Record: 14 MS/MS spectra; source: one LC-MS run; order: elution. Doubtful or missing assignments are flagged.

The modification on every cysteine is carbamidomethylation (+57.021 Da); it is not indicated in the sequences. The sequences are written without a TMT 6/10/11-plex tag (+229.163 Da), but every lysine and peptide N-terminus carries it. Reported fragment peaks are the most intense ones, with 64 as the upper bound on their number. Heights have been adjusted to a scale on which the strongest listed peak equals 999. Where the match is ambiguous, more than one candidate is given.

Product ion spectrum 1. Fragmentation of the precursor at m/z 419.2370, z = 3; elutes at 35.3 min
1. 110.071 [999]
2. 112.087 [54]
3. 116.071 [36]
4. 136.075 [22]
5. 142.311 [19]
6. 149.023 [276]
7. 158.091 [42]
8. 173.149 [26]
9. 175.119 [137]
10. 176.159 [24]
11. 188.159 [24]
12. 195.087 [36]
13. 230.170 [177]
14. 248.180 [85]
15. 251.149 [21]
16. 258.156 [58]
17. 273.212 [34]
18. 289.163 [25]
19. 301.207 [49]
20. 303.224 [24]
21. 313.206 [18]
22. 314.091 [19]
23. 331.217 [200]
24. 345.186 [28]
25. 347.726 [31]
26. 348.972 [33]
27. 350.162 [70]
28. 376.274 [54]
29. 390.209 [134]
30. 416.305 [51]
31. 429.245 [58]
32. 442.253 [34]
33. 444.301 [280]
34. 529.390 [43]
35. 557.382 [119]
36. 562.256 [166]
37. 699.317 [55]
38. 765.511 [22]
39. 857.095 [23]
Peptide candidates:
1) TLIYGDTSR at M+1 | 95%
Fragment assignments: 175.119 is y1; 331.217 is b1; 444.301 is b2; 557.382 is b3; 158.091 is y1-NH3; 345.186 is y3-H2O; 303.224 is a1; 416.305 is a2; 529.390 is a3; 112.087 is immonium R-NH3; 136.075 is immonium Y; 230.170 is tag ion

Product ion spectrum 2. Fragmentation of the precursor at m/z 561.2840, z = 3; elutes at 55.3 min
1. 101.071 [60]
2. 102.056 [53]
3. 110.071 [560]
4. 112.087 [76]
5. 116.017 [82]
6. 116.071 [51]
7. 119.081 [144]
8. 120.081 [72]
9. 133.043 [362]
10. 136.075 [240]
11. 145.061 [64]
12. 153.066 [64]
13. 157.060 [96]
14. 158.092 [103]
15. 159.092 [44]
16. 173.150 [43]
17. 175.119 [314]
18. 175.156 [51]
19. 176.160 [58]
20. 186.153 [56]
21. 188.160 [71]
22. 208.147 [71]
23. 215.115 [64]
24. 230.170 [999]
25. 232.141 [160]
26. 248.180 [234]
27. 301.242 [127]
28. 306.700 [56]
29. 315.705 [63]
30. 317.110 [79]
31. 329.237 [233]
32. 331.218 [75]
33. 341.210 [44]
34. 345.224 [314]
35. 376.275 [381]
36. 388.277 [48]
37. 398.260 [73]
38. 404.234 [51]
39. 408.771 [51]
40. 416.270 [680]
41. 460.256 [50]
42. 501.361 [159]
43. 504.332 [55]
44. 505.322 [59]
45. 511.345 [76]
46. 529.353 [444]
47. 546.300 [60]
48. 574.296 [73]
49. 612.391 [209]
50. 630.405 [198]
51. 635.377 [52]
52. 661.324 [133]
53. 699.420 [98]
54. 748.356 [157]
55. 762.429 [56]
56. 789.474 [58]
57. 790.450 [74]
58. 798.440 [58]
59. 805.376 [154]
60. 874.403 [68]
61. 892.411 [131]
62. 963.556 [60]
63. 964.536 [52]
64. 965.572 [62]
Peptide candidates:
1) VSITCSGSSNN(deam)IGR | 95%
2) VSITCSGSSN(deam)NIGR | 5%
Fragment assignments (best match): 175.119 is y1; 232.141 is y2; 345.224 is y3; 460.256 is y4; 574.296 is y5; 661.324 is y6; 748.356 is y7; 805.376 is y8; 892.411 is y9; 329.237 is b1; 416.270 is b2; 529.353 is b3; 630.405 is b4; 158.092 is y1-NH3; 215.115 is y2-NH3; 874.403 is y9-H2O; 398.260 is b2-H2O; 511.345 is b3-H2O; 612.391 is b4-H2O; 301.242 is a1; 388.277 is a2; 501.361 is a3; 145.061 is int. SG; 317.110 is int. SNN(deam); 112.087 is immonium R-NH3; 133.043 is immonium C(cam); 230.170 is tag ion

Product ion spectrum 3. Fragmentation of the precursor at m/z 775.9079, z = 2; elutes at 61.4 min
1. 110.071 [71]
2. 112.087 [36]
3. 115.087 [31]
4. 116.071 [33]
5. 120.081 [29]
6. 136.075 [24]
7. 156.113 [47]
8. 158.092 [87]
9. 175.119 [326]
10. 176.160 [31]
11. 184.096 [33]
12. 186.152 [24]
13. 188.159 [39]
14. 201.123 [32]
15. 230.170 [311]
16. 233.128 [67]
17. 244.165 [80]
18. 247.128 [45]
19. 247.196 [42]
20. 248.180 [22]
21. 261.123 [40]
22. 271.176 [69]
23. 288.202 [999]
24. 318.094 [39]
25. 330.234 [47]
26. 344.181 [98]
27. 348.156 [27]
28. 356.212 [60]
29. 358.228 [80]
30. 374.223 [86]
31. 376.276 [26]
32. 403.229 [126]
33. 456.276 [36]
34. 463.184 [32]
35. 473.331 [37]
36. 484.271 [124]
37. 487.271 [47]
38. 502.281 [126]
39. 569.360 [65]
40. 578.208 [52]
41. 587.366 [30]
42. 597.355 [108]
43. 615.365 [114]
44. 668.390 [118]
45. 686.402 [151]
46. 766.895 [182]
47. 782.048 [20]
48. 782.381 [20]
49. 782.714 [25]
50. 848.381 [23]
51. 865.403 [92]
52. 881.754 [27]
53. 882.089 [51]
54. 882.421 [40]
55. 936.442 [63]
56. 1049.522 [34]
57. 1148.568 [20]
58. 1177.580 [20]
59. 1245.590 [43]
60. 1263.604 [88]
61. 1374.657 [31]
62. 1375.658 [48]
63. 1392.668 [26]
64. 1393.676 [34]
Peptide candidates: unknown

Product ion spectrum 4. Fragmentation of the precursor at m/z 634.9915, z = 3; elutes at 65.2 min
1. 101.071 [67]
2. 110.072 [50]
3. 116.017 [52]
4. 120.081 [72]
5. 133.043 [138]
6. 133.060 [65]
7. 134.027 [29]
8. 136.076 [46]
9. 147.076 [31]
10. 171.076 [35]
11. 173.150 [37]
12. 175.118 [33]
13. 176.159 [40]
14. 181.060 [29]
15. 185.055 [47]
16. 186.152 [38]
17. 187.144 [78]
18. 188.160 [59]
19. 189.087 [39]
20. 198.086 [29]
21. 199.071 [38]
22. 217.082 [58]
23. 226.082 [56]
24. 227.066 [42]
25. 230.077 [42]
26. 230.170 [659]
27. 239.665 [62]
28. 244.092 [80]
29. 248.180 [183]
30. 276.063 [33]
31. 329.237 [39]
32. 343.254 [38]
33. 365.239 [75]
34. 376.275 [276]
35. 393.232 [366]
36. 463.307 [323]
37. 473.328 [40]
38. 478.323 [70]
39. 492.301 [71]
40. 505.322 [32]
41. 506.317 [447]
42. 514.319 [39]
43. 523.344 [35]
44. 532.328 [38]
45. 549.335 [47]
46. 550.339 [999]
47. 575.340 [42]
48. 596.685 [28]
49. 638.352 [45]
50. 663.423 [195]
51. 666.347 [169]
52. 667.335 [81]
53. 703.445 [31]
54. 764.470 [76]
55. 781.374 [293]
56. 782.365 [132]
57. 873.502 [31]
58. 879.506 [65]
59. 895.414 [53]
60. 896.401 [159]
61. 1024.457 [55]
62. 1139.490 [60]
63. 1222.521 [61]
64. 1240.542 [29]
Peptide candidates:
1) YICDN(deam)QDTISSK | 90%
2) YICDNQ(deam)DTISSK | 5%
Fragment assignments (best match): 376.275 is y1; 463.307 is y2; 550.339 is y3; 663.423 is y4; 764.470 is y5; 393.232 is b1; 506.317 is b2; 666.347 is b3; 781.374 is b4; 896.401 is b5; 1024.457 is b6; 1139.490 is b7; 1240.542 is b8; 532.328 is y3-H2O; 1222.521 is b8-H2O; 365.239 is a1; 478.323 is a2; 638.352 is a3; 189.087 is int. DT-CO; 199.071 is int. DT-H2O; 217.082 is int. DT; 244.092 is int. N(deam)Q; 276.063 is int. CD; 101.071 is immonium Q; 133.043 is immonium C(cam); 136.076 is immonium Y; 230.170 is tag ion

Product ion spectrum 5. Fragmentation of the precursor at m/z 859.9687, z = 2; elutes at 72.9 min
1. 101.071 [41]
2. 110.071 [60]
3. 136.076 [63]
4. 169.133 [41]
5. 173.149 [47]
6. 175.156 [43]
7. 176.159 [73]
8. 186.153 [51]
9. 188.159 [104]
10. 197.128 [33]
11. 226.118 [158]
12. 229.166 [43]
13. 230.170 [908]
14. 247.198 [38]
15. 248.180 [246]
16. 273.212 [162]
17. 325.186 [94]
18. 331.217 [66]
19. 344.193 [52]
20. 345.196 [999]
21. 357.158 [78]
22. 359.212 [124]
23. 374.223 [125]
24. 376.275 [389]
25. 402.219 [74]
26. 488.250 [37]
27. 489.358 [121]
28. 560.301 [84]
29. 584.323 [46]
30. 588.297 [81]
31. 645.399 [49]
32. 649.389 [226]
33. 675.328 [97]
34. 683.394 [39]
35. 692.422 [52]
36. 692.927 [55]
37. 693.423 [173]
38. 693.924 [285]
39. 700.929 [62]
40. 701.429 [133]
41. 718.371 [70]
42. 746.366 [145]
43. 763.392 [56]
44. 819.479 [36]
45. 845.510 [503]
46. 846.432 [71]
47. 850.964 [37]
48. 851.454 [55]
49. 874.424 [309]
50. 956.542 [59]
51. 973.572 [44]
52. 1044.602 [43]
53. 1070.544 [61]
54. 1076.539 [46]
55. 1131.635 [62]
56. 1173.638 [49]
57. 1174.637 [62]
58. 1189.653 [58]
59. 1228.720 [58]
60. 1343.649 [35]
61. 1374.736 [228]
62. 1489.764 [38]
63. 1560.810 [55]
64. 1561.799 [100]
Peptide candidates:
1) N(deam)GWSAQPVCIK | 99%
Fragment assignments: 376.275 is y1; 489.358 is y2; 649.389 is y3; 845.510 is y5; 973.572 is y6; 1044.602 is y7; 1131.635 is y8; 1374.736 is y10; 345.196 is b1; 402.219 is b2; 588.297 is b3; 675.328 is b4; 746.366 is b5; 874.424 is b6; 1070.544 is b8; 1343.649 is b10; 956.542 is y6-NH3; 374.223 is a2; 560.301 is a3; 718.371 is a5; 846.432 is a6; 850.964 is precursor-H2O^2; 851.454 is precursor-NH3^2; 169.133 is int. PV-CO; 197.128 is int. PV; 226.118 is int. QP; 325.186 is int. QPV; 357.158 is int. PVC; 101.071 is immonium Q; 230.170 is tag ion

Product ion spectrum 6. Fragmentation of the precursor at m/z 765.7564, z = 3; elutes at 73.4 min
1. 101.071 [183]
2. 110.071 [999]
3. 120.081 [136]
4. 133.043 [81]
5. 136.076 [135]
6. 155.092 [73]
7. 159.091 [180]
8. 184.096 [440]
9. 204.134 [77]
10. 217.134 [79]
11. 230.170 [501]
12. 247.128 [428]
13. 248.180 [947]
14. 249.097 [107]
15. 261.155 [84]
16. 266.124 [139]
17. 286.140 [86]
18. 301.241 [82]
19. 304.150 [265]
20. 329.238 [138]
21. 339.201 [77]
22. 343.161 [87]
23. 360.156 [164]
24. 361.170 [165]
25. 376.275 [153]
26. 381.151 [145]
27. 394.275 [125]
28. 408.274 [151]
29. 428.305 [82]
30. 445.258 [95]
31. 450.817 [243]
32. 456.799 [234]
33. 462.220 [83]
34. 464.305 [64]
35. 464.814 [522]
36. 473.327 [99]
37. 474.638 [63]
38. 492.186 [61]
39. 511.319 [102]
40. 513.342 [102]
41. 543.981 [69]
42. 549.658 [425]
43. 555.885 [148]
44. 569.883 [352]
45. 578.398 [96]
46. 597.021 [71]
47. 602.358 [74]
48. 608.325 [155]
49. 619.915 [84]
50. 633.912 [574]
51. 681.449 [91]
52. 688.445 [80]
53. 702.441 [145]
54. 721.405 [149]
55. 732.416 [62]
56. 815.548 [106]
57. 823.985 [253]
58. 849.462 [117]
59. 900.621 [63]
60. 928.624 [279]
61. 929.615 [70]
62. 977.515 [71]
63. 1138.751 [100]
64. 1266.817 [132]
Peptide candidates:
1) AGSYLLEELFEGHLEK at M+2 | 25%
Fragment assignments: 376.275 is y1; 445.258 is b3; 608.325 is b4; 721.405 is b5; 110.071 is immonium H; 120.081 is immonium F; 136.076 is immonium Y; 230.170 is tag ion

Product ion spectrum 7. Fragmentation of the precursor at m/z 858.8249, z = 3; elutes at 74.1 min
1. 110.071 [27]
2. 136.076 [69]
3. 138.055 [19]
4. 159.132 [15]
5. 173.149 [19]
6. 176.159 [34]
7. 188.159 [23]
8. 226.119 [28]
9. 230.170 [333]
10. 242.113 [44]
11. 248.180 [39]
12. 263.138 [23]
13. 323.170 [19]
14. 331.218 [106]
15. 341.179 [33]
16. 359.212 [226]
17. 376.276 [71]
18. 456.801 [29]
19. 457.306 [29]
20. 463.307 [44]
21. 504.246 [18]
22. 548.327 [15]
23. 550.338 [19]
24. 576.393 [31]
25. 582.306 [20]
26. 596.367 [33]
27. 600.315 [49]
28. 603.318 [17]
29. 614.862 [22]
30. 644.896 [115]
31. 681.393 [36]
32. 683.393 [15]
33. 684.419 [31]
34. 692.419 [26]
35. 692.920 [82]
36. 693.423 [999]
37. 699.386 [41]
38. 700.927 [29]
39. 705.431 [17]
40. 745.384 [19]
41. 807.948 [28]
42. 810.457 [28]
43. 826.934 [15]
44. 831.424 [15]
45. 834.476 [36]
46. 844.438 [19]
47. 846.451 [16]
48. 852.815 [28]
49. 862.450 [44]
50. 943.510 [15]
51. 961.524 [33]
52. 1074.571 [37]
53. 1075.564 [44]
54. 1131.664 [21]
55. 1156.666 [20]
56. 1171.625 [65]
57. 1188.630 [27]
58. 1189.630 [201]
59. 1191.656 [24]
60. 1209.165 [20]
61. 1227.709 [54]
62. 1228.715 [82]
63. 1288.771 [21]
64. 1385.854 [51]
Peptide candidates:
1) EP(ox)QVYVLDPPKEELSK | 75%
Fragment assignments: 376.276 is y1; 463.307 is y2; 576.393 is y3; 705.431 is y4; 834.476 is y5; 596.367 is y6^2; 644.896 is y7^2; 693.423 is y8^2; 359.212 is b1; 600.315 is b3; 699.386 is b4; 862.450 is b5; 961.524 is b6; 1189.630 is b8; 684.419 is y8-H2O^2; 582.306 is b3-H2O; 844.438 is b5-H2O; 943.510 is b6-H2O; 1171.625 is b8-H2O; 331.218 is a1; 852.815 is precursor-H2O^3; 242.113 is int. P(ox)Q; 263.138 is int. VY; 341.179 is int. P(ox)QV; 504.246 is int. P(ox)QVY; 810.457 is int. PPKEE; 136.076 is immonium Y; 230.170 is tag ion

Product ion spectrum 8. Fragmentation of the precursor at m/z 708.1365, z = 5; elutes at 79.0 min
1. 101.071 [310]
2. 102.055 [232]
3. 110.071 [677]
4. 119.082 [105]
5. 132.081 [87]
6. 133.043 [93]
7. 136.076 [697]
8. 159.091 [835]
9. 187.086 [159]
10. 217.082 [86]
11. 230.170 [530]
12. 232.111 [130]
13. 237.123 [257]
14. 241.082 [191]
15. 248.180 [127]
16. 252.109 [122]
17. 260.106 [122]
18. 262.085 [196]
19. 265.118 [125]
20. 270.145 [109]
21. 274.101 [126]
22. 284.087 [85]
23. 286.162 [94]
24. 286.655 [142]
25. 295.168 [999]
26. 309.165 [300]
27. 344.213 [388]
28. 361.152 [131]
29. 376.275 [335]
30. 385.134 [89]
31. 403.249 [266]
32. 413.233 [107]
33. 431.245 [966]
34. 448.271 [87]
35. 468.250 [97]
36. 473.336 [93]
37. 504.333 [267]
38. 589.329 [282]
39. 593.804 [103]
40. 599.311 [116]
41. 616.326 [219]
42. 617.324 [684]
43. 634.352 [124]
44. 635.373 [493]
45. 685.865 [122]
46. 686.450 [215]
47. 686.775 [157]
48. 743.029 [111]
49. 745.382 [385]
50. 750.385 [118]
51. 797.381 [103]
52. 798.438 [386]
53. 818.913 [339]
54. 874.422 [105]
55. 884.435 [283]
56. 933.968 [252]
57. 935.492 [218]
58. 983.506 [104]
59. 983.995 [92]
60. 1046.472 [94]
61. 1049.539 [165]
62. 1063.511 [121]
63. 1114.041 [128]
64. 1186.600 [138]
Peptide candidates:
1) NSWQEGDTYTCVVMHE(me)ALHNH(ox)YTQK | 35%
2) NSWQEGDTYTCVVMHE(me)ALH(ox)NHYTQK | 30%
3) NSWQEGDTYTCVVMH(ox)E(me)ALHNHYTQK | 15%
4) NSWQEGDTYTCVVM(ox)HE(me)ALHNHYTQK | 10%
Fragment assignments (best match): 376.275 is y1; 504.333 is y2; 750.385 is y10^2; 818.913 is y11^2; 884.435 is y12^2; 933.968 is y13^2; 983.506 is y14^2; 1063.511 is y15^2; 1114.041 is y16^2; 743.029 is y16^3; 797.381 is y17^3; 344.213 is b1; 431.245 is b2; 617.324 is b3; 745.382 is b4; 874.422 is b5; 1046.472 is b7; 634.352 is y8-H2O^2; 1186.600 is y17-H2O^2; 413.233 is b2-H2O; 599.311 is b3-H2O; 403.249 is a2; 589.329 is a3; 217.082 is int. DT; 232.111 is int. CV-CO; 237.123 is int. TY-CO; 252.109 is int. HN; 260.106 is int. CV; 262.085 is int. TC; 265.118 is int. TY; 274.101 is int. GDT; 361.152 is int. TCV; 101.071 is immonium Q; 102.055 is immonium E; 110.071 is immonium H; 133.043 is immonium C(cam); 136.076 is immonium Y; 159.091 is immonium W; 230.170 is tag ion

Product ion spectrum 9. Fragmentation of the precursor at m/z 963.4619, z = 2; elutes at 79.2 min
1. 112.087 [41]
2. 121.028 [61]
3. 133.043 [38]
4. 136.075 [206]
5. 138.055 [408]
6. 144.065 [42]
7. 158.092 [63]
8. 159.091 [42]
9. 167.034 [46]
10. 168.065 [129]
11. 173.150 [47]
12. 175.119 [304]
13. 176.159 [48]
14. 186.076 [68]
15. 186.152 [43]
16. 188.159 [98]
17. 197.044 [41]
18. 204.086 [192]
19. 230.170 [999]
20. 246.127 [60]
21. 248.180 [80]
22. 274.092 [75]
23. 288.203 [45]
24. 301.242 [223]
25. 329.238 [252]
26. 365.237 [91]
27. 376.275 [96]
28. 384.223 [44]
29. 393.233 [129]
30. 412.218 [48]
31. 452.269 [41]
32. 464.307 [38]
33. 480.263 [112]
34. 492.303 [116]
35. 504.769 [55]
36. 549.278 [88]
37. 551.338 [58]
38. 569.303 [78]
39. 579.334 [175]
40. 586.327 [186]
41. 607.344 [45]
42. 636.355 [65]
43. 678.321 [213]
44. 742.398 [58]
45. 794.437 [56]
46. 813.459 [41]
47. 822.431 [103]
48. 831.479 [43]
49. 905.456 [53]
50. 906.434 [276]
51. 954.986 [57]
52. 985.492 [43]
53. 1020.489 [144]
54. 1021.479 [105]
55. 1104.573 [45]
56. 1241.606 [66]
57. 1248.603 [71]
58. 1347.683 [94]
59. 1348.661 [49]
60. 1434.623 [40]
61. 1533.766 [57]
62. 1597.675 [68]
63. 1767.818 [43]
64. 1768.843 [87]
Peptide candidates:
1) VYSYYN(deam)LDETCIR | 99%
Fragment assignments: 175.119 is y1; 288.203 is y2; 549.278 is y4; 678.321 is y5; 906.434 is y7; 1434.623 is y11; 1597.675 is y12; 329.238 is b1; 492.303 is b2; 579.334 is b3; 742.398 is b4; 905.456 is b5; 1020.489 is b6; 1248.603 is b8; 158.092 is y1-NH3; 301.242 is a1; 464.307 is a2; 551.338 is a3; 112.087 is immonium R-NH3; 133.043 is immonium C(cam); 136.075 is immonium Y; 230.170 is tag ion

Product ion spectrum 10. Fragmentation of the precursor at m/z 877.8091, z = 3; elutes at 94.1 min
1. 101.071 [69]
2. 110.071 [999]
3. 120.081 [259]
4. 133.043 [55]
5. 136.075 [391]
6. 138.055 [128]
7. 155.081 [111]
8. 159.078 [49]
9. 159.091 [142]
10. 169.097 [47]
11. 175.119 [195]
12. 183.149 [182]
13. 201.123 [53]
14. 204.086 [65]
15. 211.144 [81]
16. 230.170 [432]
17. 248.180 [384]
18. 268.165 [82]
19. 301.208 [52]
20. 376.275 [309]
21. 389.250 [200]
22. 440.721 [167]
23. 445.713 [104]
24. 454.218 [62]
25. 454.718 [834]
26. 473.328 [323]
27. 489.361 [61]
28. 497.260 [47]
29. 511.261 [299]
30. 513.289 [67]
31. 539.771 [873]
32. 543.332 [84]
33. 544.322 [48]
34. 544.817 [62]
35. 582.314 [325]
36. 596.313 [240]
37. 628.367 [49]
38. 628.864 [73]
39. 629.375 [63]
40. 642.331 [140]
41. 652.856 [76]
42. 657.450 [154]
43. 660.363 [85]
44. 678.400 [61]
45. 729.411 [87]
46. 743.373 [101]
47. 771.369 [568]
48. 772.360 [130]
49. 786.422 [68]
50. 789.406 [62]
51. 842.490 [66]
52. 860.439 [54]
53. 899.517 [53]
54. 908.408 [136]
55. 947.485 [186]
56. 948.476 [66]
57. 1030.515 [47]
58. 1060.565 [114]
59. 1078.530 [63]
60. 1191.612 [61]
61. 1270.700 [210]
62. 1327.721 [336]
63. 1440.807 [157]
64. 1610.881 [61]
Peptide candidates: unidentified

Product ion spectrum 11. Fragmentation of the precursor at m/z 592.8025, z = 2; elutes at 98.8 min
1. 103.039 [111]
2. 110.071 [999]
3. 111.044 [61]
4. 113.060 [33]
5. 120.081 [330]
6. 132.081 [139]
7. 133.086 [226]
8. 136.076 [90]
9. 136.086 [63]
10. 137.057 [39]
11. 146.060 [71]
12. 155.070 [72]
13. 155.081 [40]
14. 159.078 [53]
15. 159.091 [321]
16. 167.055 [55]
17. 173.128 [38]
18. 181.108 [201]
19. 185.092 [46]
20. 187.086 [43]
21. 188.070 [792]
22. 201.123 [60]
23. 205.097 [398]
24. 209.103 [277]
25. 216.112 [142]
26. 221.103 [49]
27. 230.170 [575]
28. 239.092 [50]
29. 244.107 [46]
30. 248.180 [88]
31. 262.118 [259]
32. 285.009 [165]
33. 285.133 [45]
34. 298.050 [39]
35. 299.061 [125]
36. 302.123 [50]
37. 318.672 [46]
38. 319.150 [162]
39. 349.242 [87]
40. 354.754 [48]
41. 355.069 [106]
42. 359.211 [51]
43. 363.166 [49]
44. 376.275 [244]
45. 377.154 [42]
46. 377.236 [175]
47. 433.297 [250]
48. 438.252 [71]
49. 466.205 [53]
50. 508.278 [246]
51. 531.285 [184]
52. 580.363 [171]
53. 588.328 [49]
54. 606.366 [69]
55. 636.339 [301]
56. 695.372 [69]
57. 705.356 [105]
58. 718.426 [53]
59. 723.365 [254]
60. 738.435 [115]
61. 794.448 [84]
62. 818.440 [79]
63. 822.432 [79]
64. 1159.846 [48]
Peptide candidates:
1) FMQSVTGW | 99%
Fragment assignments: 205.097 is y1; 262.118 is y2; 363.166 is y3; 377.236 is b1; 508.278 is b2; 636.339 is b3; 723.365 is b4; 822.432 is b5; 187.086 is y1-H2O; 244.107 is y2-H2O; 705.356 is b4-H2O; 349.242 is a1; 695.372 is a4; 120.081 is immonium F; 159.091 is immonium W; 230.170 is tag ion

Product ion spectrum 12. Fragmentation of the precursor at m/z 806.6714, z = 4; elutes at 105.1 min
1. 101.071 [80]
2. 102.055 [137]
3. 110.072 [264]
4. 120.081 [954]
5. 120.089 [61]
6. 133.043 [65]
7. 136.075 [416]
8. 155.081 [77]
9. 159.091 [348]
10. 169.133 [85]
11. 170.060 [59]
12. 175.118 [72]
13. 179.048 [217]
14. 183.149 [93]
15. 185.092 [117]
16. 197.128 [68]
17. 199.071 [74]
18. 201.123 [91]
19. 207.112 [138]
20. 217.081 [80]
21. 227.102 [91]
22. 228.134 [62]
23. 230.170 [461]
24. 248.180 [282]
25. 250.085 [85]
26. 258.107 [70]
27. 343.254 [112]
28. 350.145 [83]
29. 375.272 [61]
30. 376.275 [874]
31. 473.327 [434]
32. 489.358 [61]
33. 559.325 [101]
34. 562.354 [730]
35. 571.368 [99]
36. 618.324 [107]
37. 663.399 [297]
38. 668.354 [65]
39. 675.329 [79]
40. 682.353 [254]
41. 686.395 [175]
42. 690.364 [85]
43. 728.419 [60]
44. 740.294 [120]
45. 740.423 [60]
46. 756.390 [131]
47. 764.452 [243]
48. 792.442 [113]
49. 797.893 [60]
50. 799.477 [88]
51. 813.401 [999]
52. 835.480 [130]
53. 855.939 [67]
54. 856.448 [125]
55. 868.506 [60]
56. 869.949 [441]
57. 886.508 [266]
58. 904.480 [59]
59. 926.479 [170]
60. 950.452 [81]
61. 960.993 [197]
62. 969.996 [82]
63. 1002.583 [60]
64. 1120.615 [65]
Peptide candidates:
1) ILDDLSPHDQFDLISFSSEATTWK | 99%
Fragment assignments: 376.275 is y1; 562.354 is y2; 663.399 is y3; 764.452 is y4; 835.480 is y5; 343.254 is b1; 571.368 is b3; 686.395 is b4; 799.477 is b5; 886.508 is b6; 1120.615 is b8; 618.324 is b9^2; 682.353 is b10^2; 813.401 is b12^2; 869.949 is b13^2; 926.479 is b14^2; 969.996 is b15^2; 868.506 is b6-H2O; 960.993 is b15-H2O^2; 185.092 is int. SP; 199.071 is int. SE-H2O; 201.123 is int. LS; 217.081 is int. SE; 350.145 is int. PHD; 740.294 is int. PHDQFD; 101.071 is immonium Q; 102.055 is immonium E; 110.072 is immonium H; 120.081 is immonium F; 159.091 is immonium W; 230.170 is tag ion

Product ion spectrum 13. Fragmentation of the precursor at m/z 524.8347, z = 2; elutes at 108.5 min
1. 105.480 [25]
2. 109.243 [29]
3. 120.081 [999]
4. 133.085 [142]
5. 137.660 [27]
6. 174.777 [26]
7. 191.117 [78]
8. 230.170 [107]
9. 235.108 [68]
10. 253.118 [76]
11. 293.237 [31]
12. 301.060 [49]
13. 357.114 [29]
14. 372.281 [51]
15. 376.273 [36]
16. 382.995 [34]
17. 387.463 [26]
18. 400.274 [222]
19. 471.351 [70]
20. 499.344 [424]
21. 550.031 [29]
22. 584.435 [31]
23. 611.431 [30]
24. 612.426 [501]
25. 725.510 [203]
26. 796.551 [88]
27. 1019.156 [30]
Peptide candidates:
1) GLVLIAFS | 98%
Fragment assignments: 253.118 is y2; 400.274 is b2; 499.344 is b3; 612.426 is b4; 725.510 is b5; 796.551 is b6; 235.108 is y2-H2O; 372.281 is a2; 471.351 is a3; 584.435 is a4; 120.081 is immonium F; 230.170 is tag ion

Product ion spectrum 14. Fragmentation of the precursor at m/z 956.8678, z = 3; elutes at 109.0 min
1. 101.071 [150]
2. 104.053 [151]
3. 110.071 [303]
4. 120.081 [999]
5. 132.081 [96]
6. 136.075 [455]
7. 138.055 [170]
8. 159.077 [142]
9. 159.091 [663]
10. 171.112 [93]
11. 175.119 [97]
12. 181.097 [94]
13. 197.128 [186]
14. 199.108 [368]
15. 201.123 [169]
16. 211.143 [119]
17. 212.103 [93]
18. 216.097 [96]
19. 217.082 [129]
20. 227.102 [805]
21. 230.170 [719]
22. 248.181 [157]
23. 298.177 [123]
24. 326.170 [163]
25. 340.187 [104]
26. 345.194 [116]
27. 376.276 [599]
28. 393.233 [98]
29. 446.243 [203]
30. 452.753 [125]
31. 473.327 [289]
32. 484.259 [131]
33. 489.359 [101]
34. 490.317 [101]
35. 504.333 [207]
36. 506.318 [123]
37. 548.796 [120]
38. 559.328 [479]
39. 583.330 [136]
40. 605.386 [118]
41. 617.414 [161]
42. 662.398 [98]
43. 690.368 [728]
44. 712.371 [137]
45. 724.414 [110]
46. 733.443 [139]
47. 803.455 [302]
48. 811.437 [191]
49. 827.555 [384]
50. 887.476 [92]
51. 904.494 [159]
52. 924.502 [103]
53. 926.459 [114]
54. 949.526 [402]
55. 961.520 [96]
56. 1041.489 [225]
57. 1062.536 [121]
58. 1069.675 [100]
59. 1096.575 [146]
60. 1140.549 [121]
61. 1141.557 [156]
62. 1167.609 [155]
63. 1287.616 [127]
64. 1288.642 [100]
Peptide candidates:
1) YIVGATDFASQLSSQIEPLIQK at M+2 | 40%
2) YIVGATDFASQ(deam)LSSQIEPLIQK at M+1 | 30%
3) YIVGATDFASQLSSQ(deam)IEPLIQK at M+1 | 30%
Fragment assignments (best match): 376.276 is y1; 504.333 is y2; 617.414 is y3; 827.555 is y5; 1069.675 is y7; 393.233 is b1; 506.318 is b2; 605.386 is b3; 662.398 is b4; 733.443 is b5; 949.526 is b7; 1096.575 is b8; 1167.609 is b9; 340.187 is int. IEP; 101.071 is immonium Q; 120.081 is immonium F; 136.075 is immonium Y; 230.170 is tag ion

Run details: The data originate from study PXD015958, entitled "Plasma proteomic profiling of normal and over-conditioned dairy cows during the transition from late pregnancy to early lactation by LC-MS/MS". Species of origin: Bos taurus. Digestion was done with trypsin. Acquisition was done on Q Exactive Plus.